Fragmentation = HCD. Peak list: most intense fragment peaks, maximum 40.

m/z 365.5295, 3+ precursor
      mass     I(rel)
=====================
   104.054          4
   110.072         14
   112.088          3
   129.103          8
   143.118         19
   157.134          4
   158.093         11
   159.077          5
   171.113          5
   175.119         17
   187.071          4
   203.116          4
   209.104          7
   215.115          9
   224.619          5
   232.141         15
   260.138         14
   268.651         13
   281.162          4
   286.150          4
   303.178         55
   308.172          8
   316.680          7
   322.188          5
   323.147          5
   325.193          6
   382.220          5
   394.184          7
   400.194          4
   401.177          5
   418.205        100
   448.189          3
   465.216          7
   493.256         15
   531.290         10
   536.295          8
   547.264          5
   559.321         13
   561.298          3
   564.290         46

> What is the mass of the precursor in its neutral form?
First m/z − 1.00728, then × 3: 1093.567 Da.

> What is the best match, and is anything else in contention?
1. VAHGQALDAGR | confident, 99%

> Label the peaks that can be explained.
[(110.072, "imm(H)"), (112.088, "imm(R-NH3)"), (143.118, "a2"), (158.093, "y1-NH3"), (159.077, "DA-CO internal"), (171.113, "b2"), (175.119, "y1"), (187.071, "DA internal"), (209.104, "AH internal"), (215.115, "y2-NH3"), (232.141, "y2"), (286.150, "y3-NH3"), (303.178, "y3"), (308.172, "b3"), (323.147, "HGQ internal"), (394.184, "AHGQ internal"), (400.194, "y4-H2O"), (401.177, "y4-NH3"), (418.205, "y4"), (493.256, "b5"), (531.290, "y5"), (536.295, "a6"), (547.264, "b6-NH3"), (564.290, "b6")]

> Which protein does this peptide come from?
Breast cancer anti-estrogen resistance protein 1 (BCAR1, P56945), residues 556 to 566.

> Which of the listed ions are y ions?
y1, y2, y3, y4 and y5.

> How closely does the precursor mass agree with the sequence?
Calculation gives m/z 365.5282, hence an error of +3.5 ppm.

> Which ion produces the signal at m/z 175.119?
m/z 175.119 is labelled y1, which refers to the last residue (R), charge 1+.